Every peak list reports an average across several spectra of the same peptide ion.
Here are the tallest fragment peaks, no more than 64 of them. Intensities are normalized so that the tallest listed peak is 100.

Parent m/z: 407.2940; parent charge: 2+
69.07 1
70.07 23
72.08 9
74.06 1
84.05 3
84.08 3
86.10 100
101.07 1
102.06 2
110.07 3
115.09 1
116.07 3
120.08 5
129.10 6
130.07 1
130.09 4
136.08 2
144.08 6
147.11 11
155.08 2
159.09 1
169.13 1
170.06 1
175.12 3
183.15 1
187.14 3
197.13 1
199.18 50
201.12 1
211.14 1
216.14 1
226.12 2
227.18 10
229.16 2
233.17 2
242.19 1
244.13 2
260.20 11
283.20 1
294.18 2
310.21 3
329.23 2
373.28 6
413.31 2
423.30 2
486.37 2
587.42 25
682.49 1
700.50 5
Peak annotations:
* 147.11 = y1 +K
* 260.20 = y2 +I
* 373.28 = y3 +L
* 486.37 = y4 +L
* 587.42 = y5 +T
* 700.50 = y6 +I
* 227.18 = b2 +LI
* 129.10 = y1-H2O
* 130.09 = y1-NH3
* 242.19 = y2-H2O
* 682.49 = y6-H2O
* 310.21 = b3-H2O
* 423.30 = b4-H2O
* 199.18 = a2
* 74.06 = imm. T
* 84.08 = imm. K-NH3
* 86.10 = imm. L/I
ID: LITLLIK [0.99]
Chemical formula: C40H76N8O9
Backbone bonds with an ion: 6 of 6
Stretches of unproven order: none

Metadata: The sample material stems from Escherichia coli. Fragmented using HCD.